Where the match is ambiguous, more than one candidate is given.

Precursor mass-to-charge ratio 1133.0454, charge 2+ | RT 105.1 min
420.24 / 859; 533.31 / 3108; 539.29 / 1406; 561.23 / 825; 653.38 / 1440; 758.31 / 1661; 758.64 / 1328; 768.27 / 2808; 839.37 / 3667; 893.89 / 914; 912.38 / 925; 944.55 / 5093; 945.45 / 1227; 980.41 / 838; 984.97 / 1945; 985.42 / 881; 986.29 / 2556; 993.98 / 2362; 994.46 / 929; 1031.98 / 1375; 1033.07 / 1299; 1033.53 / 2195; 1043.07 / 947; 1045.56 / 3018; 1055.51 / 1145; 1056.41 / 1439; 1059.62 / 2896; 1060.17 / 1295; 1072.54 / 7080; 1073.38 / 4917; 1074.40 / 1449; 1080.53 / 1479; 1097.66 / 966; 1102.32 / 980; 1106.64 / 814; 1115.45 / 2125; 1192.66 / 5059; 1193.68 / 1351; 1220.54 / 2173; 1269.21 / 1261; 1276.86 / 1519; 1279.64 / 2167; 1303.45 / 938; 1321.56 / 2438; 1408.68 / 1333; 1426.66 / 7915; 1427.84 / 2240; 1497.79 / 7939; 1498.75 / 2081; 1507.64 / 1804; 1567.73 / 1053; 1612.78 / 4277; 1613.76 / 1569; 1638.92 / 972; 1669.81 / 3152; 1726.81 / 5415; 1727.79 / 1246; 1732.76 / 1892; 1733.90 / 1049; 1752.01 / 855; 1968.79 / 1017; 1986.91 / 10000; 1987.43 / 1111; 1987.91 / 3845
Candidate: [TMTpro]-DLPQWTFSFADGGPYPY
Confidence: 99%
Calculated mass: 2264.0751 Da; Share of listed intensity explained: 64%; Cleavages seen: 13 of 16; Organism: Streptomyces formicae; Measured neutral mass: 2264.076 Da; Order taken from the database: P3-Q4, P14-Y15, P16-Y17
Ion assignments: b1+ 420.24, b2+ 533.31, y4+ 539.29, y6+ 653.38, b4+ 758.31, y7+ 768.27, y8+ 839.37, b5+ 944.55, b5+ isotope 945.45, y9+ 986.29, b6+ 1045.56, y10-H2O+ 1055.51, b7+ 1192.66, b7+ isotope 1193.68, y11+ 1220.54, b8+ 1279.64, y12-H2O+ 1303.45, y12+ 1321.56, b9-H2O+ 1408.68, b9+ 1426.66, b9+ isotope 1427.84, b10+ 1497.79, b10+ isotope 1498.75, y13+ 1507.64, b11+ 1612.78, b11+ isotope 1613.76, b12+ 1669.81, b13+ 1726.81, b13+ isotope 1727.79, y15+ 1732.76, y15+ isotope 1733.90, b15+ 1986.91

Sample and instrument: Organism(s): Streptomyces formicae. The sample: material: whole-cell biomass; medium: SFM agar; time: 5 days growth. For digestion, trypsin was used. Mass spectrometer Orbitrap Eclipse, fragmentation CID. MS2 resolution: low (0.5 m/z tolerance).